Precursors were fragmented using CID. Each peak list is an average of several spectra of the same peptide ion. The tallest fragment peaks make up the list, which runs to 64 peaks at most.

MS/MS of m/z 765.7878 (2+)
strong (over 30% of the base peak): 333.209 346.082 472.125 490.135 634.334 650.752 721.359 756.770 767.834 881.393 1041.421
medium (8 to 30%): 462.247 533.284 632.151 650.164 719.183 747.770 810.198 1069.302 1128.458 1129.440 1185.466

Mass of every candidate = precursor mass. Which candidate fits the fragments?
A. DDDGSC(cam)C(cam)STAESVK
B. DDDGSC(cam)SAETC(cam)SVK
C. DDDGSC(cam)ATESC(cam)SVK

Which one? A, DDDGSC(cam)C(cam)STAESVK.

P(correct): 99%
Ions assigned: y8 = 881.393, y7 = 721.359, y9 = 1041.421, b5 = 490.135, y6 = 634.334, p-H2O(2+) = 756.770, y3 = 333.209, b5-H2O = 472.125, b3 = 346.082, y12(2+) = 650.752, y4 = 462.247, b6-H2O = 632.151, b6 = 650.164, b7 = 810.198, y10 = 1128.458, y11 = 1185.466, y5 = 533.284, b10 = 1069.302